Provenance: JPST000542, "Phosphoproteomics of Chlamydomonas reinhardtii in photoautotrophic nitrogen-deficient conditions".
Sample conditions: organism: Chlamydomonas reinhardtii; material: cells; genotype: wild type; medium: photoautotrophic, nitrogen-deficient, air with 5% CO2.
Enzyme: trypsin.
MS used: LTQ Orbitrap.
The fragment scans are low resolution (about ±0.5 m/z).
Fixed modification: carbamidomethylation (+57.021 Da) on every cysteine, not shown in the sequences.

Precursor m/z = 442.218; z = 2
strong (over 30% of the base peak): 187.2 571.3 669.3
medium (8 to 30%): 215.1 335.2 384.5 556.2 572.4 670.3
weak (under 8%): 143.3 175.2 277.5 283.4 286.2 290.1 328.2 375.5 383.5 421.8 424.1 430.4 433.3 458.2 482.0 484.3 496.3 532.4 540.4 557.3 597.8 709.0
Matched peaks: 175.2 -> y1 | 290.1 -> y2 | 556.2 -> y4 | 669.3 -> y5 | 335.2 -> y5^2 | 215.1 -> b2 | 328.2 -> b3 | 458.2 -> y4-H3PO4 | 571.3 -> y5-H3PO4 | 286.2 -> y5-H3PO4^2 | 496.3 -> b5-H3PO4 | 187.2 -> a2 | 433.3 -> precursor-H2O^2 | 557.3 -> y4 isotope | 572.4 -> y5-H3PO4 isotope | 670.3 -> y5 isotope
Candidate: TLLS[Phospho]VDR, more likely than not, 80% / TLIS[Phospho]VDR, less likely, 15%
The I/L forms fit the peaks equally well.
Measured neutral mass: 882.421 Da